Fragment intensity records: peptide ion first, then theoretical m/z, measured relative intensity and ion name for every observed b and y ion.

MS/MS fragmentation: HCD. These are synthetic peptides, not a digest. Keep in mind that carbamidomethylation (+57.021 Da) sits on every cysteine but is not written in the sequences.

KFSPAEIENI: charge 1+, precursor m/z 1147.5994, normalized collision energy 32
246.145   12 y2; 276.171   15 b2;
363.203   35 b3; 375.187   6 y3;
460.255   6 b4; 488.271   7 y4;
531.293   28 b5; 660.335   93 b6;
773.419   100 b7; 785.404   81 y7;
872.436   25 y8; 902.462   69 b8;
1016.505   36 b9

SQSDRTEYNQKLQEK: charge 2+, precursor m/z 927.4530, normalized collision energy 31
216.098   31 b2; 276.155   25 y2;
404.214   75 y3; 517.298   91 y4;
645.393   25 y5; 718.878   37 y11++;
725.850   69 b12++; 773.452   24 y6;
789.879   38 b13++; 804.348   43 b7;
854.400   44 b14++; 887.495   25 y7;
967.412   47 b8; 1081.454   60 b9;
1209.513   80 b10; 1337.608   100 b11;
1450.692   57 b12

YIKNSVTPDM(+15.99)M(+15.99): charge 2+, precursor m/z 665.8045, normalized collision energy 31
166.053   29 y1; 277.155   7 b2;
313.089   22 y2; 405.250   2 b3;
428.116   8 y3; 509.764   1 b9++;
519.293   5 b4; 525.168   100 y4;
583.282   2 b10++; 606.325   3 b5;
626.216   33 y5; 705.393   11 b6;
806.441   21 b7; 812.316   1 y7;
1018.520   5 b9; 1054.454   15 y9;
1165.556   3 b10; 1167.538   1 y10

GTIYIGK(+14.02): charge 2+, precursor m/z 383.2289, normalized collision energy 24
159.076   17 b2; 161.128   4 y1;
218.150   19 y2; 272.160   2 b3;
304.194   15 y5++; 331.234   33 y3;
354.718   1 y6++; 435.224   1 b4;
494.297   100 y4; 607.381   59 y5

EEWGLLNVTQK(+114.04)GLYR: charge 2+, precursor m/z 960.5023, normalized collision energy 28
175.119   18 y1; 259.092   11 b2;
338.182   10 y2; 445.172   4 b3;
451.266   4 y3; 502.193   24 b4;
508.288   31 y4; 615.277   24 b5;
653.367   5 y10++; 709.909   4 y11++;
728.361   16 b6; 738.420   18 y12++;
750.426   15 y5; 831.460   45 y13++;
842.404   6 b7; 878.484   20 y6;
941.473   12 b8; 979.532   84 y7;
1078.600   33 y8; 1192.643   100 y9;
1305.727   69 y10; 1418.811   13 y11;
1475.833   20 y12